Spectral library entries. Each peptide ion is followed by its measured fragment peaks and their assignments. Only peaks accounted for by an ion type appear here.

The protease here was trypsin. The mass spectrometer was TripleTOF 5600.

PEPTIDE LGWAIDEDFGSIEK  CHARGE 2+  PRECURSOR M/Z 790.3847
130.0856, 2 y1-NH3
147.1097, 3 y1
159.0914, 25 Imm-W
244.1073, 9 int(GW)
258.1420, 7 y2-H2O
276.1555, 3 y2
357.1895, 20 b3
360.1035, 3 int(DED)
389.2356, 6 y3
400.2330, 9 a4
428.2247, 37 b4
476.2705, 6 y4
486.2304, 2 int(WAID)
513.3135, 10 a5
533.2891, 13 y5
541.3089, 11 b5
680.3597, 15 y6
705.3285, 3 y12(2+)
795.3890, 10 y7
900.4045, 2 b8
907.4049, 1 y8-NH3
924.4210, 13 y8
1021.4230, 3 y9-H2O
1039.4467, 48 y9
1047.4694, 1 b9
1152.5341, 39 y10
1206.5555, 1 y11-NH3
1223.5614, 30 y11
1466.6683, 5 y13
1579.7511, 100 parent
Confidence: very high